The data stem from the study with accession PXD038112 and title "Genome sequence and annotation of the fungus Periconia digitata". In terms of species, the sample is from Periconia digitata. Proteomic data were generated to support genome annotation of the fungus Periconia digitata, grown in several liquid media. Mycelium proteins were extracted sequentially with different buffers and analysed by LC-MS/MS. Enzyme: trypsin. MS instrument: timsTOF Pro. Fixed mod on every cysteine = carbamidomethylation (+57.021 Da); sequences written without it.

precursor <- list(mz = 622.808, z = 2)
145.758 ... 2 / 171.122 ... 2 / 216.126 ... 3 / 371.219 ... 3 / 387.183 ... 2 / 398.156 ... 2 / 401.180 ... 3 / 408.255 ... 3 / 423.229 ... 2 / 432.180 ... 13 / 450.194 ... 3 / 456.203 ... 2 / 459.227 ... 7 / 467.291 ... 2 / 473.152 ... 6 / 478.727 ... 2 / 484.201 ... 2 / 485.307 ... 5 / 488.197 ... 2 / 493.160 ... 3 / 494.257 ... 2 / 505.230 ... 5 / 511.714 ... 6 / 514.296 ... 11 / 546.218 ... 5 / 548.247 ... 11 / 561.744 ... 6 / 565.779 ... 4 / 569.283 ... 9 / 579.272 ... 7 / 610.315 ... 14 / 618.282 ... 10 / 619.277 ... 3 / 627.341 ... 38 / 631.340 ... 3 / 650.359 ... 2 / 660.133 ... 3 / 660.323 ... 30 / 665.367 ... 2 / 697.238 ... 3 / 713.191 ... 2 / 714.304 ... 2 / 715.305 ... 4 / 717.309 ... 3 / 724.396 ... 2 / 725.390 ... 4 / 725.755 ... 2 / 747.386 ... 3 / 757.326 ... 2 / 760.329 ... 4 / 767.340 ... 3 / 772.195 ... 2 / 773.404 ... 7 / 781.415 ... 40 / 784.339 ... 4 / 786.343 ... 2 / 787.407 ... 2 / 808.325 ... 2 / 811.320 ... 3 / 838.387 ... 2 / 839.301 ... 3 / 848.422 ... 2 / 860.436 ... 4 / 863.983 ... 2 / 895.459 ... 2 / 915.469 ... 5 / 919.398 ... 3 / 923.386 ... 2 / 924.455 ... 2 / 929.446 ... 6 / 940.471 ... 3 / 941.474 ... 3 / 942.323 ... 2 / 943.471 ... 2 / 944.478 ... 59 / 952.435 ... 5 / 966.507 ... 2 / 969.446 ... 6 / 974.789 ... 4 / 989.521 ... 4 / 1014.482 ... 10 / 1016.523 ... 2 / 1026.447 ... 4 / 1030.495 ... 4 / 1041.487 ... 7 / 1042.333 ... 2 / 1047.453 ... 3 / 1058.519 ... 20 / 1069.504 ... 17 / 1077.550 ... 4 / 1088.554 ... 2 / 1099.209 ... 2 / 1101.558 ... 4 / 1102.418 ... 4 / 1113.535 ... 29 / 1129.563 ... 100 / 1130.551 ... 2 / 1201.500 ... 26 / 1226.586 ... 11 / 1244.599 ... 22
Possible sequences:
1. KLEAANPGYNAP (98%)
Modified residues: none; Molecular formula: C55H85N15O18; Calculated monoisotopic mass: 1243.6197 Da; Taxon: Periconia digitata; Termini: one end was not made by the enzyme
Peaks accounted for: 610.315: b6-NH3 | 618.282: y6 | 627.341: b6 | 715.305: y7-NH3 | 724.396: b7 | 781.415: b8 | 786.343: y8-NH3 | 944.478: b9 | 1041.487: b10-NH3 | 1058.519: b10 | 1101.558: a11 | 1129.563: b11